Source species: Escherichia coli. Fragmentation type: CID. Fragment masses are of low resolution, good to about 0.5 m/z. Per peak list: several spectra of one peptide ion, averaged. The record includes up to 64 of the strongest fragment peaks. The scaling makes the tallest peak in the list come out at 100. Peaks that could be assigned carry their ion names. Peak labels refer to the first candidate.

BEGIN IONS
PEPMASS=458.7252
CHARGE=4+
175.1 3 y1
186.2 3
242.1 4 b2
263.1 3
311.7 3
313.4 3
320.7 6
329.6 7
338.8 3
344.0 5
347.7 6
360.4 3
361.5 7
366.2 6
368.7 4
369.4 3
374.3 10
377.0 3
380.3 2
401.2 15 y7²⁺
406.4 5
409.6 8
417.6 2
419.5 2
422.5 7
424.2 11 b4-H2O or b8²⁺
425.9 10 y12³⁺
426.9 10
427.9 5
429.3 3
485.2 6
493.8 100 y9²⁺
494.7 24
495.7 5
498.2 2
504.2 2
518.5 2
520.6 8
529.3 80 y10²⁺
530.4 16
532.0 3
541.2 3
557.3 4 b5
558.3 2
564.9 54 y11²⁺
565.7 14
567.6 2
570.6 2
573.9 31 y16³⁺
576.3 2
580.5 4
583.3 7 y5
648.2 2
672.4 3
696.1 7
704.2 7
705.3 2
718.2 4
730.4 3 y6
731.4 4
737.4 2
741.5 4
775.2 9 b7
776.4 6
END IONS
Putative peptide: LKAEDM[Oxidation]AAANAM[Oxidation]ASHLR, probability 0.99
Molecular formula: C74H126N24O26S2 | Share of listed intensity explained: 56% | Protein match: Cysteine--tRNA ligase (cysS, P21888) | Taxon: Escherichia coli